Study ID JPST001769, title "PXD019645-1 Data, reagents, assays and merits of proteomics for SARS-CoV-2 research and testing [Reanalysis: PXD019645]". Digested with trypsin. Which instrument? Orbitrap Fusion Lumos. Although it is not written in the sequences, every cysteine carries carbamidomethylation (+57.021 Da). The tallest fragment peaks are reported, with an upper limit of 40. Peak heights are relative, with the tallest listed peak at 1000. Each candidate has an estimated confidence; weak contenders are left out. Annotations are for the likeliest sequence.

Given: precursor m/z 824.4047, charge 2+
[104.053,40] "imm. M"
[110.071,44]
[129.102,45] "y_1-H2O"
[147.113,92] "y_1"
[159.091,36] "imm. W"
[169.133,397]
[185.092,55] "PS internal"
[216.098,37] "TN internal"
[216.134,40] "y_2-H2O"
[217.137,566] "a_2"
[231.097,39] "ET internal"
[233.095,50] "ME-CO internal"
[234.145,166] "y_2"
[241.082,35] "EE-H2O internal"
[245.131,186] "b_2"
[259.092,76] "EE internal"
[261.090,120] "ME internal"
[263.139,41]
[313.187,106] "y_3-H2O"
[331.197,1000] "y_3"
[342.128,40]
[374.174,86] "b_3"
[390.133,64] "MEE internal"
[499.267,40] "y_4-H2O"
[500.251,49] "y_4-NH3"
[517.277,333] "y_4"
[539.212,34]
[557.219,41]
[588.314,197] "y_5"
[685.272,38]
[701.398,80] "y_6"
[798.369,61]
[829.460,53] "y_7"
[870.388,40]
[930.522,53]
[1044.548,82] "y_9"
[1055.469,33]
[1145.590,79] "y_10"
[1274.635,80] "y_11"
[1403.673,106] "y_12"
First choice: IMEETNTQIAWPSK (prob. 99%)
Formula: C72H114N18O24S
Theoretical neutral mass: 1646.7974 Da
Precursor error: -1.6 ppm
Bonds covered: 11 of 13
Measured neutral mass: 1646.795 Da
Residues whose order the peaks leave open: I1-M2, N6-T7